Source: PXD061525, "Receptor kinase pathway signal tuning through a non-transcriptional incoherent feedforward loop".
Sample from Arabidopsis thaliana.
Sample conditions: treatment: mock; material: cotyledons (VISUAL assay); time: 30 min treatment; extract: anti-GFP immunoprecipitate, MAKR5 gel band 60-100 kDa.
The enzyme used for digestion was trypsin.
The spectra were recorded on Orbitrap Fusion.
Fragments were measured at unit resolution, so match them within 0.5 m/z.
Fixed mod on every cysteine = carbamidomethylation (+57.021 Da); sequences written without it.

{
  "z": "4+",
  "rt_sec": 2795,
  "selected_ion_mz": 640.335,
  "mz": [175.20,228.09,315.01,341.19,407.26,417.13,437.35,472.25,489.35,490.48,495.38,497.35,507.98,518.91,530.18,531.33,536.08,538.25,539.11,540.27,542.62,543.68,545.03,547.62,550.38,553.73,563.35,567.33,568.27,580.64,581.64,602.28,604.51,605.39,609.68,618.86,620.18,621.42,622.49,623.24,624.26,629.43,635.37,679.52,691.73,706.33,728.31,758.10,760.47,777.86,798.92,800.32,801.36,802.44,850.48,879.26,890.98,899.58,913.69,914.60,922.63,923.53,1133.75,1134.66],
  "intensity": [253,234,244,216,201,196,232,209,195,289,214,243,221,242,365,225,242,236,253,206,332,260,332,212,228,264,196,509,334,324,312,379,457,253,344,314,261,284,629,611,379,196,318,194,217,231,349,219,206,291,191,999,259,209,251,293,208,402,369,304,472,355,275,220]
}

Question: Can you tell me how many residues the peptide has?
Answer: Number of residues: 24.

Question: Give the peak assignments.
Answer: 175.20 is y_1; 228.09 is b_2; 472.25 is y_4; 489.35 is b_4; 518.91 is y_10²⁺; 567.33 is y_16³⁺ or y_11²⁺; 602.28 is b_5; 777.86 is y_22³⁺; 800.32 is y_8 or y_15²⁺; 850.48 is y_16²⁺; 879.26 is y_17²⁺; 899.58 is y_9; 922.63 is y_18²⁺; 1133.75 is y_11; 1134.66 is y_11 M+1

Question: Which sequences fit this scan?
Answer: VQFNIISGTSMSCPHVSGLAALLR
Confidence: confident

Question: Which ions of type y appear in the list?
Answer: y1, y4, y9, y10, y11, y16, y17, y18 and y22.